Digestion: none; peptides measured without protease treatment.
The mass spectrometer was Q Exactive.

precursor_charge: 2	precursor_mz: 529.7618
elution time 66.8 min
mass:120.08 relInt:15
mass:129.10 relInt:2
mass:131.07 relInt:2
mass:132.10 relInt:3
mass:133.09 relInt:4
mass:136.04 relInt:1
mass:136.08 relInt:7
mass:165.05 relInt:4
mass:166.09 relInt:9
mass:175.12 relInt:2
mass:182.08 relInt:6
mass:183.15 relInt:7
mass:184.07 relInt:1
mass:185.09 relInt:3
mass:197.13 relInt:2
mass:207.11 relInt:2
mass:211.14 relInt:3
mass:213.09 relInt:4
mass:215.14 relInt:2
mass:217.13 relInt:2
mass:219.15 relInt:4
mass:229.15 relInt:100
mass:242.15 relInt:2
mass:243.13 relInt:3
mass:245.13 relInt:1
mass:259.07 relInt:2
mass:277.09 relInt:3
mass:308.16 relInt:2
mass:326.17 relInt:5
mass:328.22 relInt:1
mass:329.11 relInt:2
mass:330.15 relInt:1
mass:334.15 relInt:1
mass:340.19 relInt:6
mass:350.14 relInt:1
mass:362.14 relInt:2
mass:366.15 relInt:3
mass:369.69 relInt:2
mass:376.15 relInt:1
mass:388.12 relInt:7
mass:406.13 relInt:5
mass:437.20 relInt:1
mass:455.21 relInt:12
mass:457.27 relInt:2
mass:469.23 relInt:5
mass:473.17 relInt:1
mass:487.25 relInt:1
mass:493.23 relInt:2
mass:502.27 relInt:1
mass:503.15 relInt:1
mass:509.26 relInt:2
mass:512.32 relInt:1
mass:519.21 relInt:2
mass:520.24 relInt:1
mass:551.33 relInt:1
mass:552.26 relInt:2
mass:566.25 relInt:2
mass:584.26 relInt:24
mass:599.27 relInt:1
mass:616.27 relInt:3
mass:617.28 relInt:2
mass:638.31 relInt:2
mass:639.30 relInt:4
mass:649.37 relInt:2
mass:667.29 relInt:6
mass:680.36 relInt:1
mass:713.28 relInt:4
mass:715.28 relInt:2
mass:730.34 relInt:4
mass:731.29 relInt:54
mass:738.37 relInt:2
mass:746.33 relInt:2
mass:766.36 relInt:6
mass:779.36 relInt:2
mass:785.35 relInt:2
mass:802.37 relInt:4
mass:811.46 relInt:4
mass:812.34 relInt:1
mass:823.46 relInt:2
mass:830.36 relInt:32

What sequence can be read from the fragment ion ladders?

Since the precursor at m/z 529.7618 has charge 2+, its neutral mass is 1057.509 Da.

With water plus a proton (19.018) as the starting point, the y ladder from the C-terminus reads:
y1 132.10: +113.08 = L/I
y2 229.15: +97.05 = P
y3 328.22: +99.07 = V
Step from the last y ion to MH+: 730.30 = a stretch that the mass alone does not identify

From a start of one proton (1.007), the b ions read from the N-terminal end:
b2 213.09: +212.08 = a gap, perhaps D + P
b3 326.17: +113.08 = L/I
b4 455.21: +129.04 = E
b5 584.26: +129.05 = E
b6 731.29: +147.03 = M(+15.99)
b7 830.36: +99.07 = V
Spacing between the final b ion and MH+ minus water: 210.15 = a gap, perhaps L/I + P

Result: (212.08 Da)LEEM[Oxidation]VPL, incomplete where a mass is shown. Each L may be isoleucine.

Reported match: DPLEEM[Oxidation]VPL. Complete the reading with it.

The gap of 212.08 is DP, calculated 212.080.
Its calculated mass is 1057.500 Da, and the precursor gives 1057.509.

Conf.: 0.99
Annotation: 229.15 y2; 731.29 b6; 830.36 b7; 584.26 b5; 455.21 b4; 388.12 int EEM[Oxidation]-18; 766.36 b7-64; 667.29 b6-64; 340.19 int PLE; 326.17 b3; 469.23 int PLEE; 406.13 int EEM[Oxidation]; 802.37 a7; 213.09 b2; 713.28 b6-18; 211.14 y2-18; 277.09 int EM[Oxidation]; 132.10 y1; 243.13 int LE; 616.27 int PLEEM[Oxidation]; 185.09 a2; 566.25 b5-18; 308.16 b3-18; 197.13 int VP; 519.21 int LEEM[Oxidation]; 259.07 int EM[Oxidation]-18; 215.14 int LE-28; 812.34 b7-18; 328.22 y3; 376.15 int EM[Oxidation]V; 437.20 b4-18